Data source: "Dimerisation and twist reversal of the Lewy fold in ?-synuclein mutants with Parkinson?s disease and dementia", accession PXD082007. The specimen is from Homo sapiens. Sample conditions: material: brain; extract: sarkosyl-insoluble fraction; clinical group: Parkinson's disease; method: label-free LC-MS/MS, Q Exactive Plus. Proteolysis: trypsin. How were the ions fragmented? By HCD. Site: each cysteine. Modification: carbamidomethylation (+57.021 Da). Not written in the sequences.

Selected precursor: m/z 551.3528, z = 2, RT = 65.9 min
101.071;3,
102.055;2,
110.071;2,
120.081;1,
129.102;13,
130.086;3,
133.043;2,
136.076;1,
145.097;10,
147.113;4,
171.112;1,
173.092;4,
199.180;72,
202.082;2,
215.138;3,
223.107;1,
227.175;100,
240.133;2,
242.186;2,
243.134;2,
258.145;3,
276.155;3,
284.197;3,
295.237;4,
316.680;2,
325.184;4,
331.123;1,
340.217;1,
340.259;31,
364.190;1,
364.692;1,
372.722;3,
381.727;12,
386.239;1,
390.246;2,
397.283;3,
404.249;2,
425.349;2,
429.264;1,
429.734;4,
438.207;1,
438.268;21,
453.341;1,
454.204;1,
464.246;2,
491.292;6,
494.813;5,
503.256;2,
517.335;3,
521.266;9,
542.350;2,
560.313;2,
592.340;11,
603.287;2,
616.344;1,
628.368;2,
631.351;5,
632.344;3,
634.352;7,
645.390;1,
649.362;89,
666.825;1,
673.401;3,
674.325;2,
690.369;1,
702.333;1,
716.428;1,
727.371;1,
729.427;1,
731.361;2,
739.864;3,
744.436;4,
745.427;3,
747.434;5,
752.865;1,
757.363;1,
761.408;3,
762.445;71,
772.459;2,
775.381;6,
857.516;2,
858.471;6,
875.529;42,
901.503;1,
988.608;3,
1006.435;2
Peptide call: LLIIGTTSRK (99%)
Modified residues: none | Calculated mass: 1100.6917 Da | Share of listed intensity explained: 78% | Cleavages seen: 8 of 9 | Protein match: Vesicle-fusing ATPase (NSF, P46459) | Organism: Homo sapiens
Fragment matches: 129.10 (y1-H2O) | 130.09 (y1-NH3) | 147.11 (y1) | 171.11 (int IG) | 199.18 (a2) | 227.18 (b2) | 284.20 (int IIG) | 325.18 (y6^2) | 340.26 (b3) | 372.72 (y7-H2O^2) | 381.73 (y7^2) | 390.25 (y3) | 397.28 (int LIIG) | 425.35 (a4) | 429.26 (y8-H2O^2) | 438.27 (y8^2) | 453.34 (b4) | 491.29 (y4) | 494.81 (y9^2) | 542.35 (prec-H2O^2) | 592.34 (y5) | 631.35 (y6-H2O) | 649.36 (y6) | 744.44 (y7-H2O) | 762.45 (y7) | 857.52 (y8-H2O) | 875.53 (y8) | 988.61 (y9)